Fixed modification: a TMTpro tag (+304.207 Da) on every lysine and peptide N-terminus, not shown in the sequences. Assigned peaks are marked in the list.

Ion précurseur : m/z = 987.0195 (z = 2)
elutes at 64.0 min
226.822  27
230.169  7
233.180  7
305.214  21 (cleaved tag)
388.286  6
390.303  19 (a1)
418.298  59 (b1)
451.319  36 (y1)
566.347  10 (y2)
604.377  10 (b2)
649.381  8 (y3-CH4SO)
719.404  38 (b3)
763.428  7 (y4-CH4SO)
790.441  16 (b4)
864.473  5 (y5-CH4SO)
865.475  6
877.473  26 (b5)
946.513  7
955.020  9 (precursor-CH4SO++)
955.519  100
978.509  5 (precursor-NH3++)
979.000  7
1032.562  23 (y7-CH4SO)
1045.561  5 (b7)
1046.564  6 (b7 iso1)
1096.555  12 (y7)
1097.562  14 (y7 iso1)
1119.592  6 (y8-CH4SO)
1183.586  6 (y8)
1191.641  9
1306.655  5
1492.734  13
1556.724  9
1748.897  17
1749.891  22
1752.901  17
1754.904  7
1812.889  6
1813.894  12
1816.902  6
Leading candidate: IWDASPATNM[+15.9949]DK (99%)
Modifications: oxidation on M10
Elemental formula: C74[13C]14H139N17[15N]4O27S
Cleavages seen: 8 of 11
Protein match: Citrate synthase (cit, Q6MK98)
Position in protein: 124-135
Species: Bdellovibrio bacteriovorus
Residues the ladder does not order: P6-A7, T8-M10

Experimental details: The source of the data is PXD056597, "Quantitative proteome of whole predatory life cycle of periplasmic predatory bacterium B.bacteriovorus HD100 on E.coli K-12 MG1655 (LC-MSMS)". Biological source: Bdellovibrio bacteriovorus HD100. Conditions of this sample: strain: HD100 and K-12 MG1655; material: cell pellet; genotype: wild type; medium: Ca/HEPES buffer. The digesting enzyme was trypsin. What were the spectra measured on? Orbitrap Fusion Lumos.